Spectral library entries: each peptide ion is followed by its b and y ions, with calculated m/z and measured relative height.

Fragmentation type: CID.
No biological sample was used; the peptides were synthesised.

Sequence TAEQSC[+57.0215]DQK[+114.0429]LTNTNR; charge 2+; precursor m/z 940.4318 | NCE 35
289.162 4 "y2"
302.135 2 "b3"
390.210 17 "y3"
430.193 5 "b4"
480.765 1 "y7^2"
504.252 35 "y4"
517.225 4 "b5"
544.794 1 "y8^2"
602.307 4 "y9^2"
605.300 100 "y5"
677.256 4 "b6"
682.323 2 "y10^2"
718.384 74 "y6"
725.839 8 "y11^2"
789.868 9 "y12^2"
792.283 21 "b7"
854.389 33 "y13^2"
889.908 5 "y14^2"
920.341 8 "b8"
960.522 30 "y7"
1088.581 40 "y8"
1162.479 25 "b9"
1203.608 21 "y9"
1275.563 39 "b10"
1363.638 22 "y10"
1376.611 18 "b11"
1450.670 28 "y11"
1490.654 10 "b12"
1578.729 2 "y12"
1591.702 4 "b13"
1705.745 5 "b14"

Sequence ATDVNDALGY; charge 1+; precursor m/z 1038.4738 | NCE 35
387.187 2 "b4"
501.230 5 "b5"
538.251 1 "y5"
616.257 13 "b6"
652.294 20 "y6"
687.294 25 "b7"
751.362 5 "y7"
800.378 100 "b8"
857.400 68 "b9"
866.389 3 "y8"

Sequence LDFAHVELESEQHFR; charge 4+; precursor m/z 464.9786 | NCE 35
229.118 7 "b2"
230.127 1 "y3^2"
322.187 1 "y2"
402.193 4 "y6^2"
406.701 1 "b7^2"
425.211 1 "y10^3"
447.224 3 "b4"
459.246 1 "y3"
470.897 7 "y11^3"
494.576 9 "y12^3"
523.257 2 "y8^2"
543.599 100 "y13^3"
581.941 75 "y14^3"
584.283 1 "b5"
587.305 3 "y4"
637.312 4 "y10^2"
705.842 2 "y11^2"
741.360 1 "y12^2"